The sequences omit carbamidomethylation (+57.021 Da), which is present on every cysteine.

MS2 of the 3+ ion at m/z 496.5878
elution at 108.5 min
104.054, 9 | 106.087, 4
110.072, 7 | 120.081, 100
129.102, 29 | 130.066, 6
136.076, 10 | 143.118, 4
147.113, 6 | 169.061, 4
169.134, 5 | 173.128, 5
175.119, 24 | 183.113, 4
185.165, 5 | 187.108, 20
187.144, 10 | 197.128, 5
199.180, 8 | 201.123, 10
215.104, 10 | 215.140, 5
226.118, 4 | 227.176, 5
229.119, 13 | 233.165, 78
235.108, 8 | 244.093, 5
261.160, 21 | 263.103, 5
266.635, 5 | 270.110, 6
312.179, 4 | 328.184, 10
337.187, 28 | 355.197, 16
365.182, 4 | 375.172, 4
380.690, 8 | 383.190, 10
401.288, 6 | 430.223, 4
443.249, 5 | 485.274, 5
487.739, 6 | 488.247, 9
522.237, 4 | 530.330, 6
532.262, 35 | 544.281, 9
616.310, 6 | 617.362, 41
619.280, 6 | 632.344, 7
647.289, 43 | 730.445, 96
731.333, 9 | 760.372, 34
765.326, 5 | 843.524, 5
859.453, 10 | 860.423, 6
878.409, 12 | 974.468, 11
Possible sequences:
  EGTILDVLDGYHR | 99%
Modified residues: none
Chemical formula: C65H102N18O22
Calculated mass: 1486.7416 Da
Explained intensity: 26%
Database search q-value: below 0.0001
Protein's organism: Bacillus atrophaeus
Precursor neutral mass: 1486.742 Da
Order not fixed by the main ion series: E1-I4, G10-Y11
Peak assignments: 175.119 = y1, 312.179 = y2, 532.262 = y4, 266.635 = y4++, 647.289 = y5, 760.372 = y6, 380.690 = y6++, 430.223 = y7++, 974.468 = y8, 487.739 = y8++, 544.281 = y9++, 169.061 = b2-H2O, 270.110 = b3-H2O, 383.190 = b4-H2O, 328.184 = internal-LDV, 443.249 = internal-TILD, 110.072 = Imm-H, 136.076 = Imm-Y
Likely also present: FIISELIR/2 at m/z 495.80, with 261.160 = b2, 401.288 = y3, 530.330 = y4, 617.362 = y5, 730.445 = y6, 843.524 = y7

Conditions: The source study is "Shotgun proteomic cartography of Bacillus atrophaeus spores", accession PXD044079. Sample source (organism): Bacillus atrophaeus ATCC 9372. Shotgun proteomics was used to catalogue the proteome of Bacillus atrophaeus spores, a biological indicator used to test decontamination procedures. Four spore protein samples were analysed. Sample details: strain: ATCC 9372; material: spores; extract: SDS-PAGE single band, trypsin digest. Cleavage enzyme: trypsin. The instrument used was Q Exactive HF.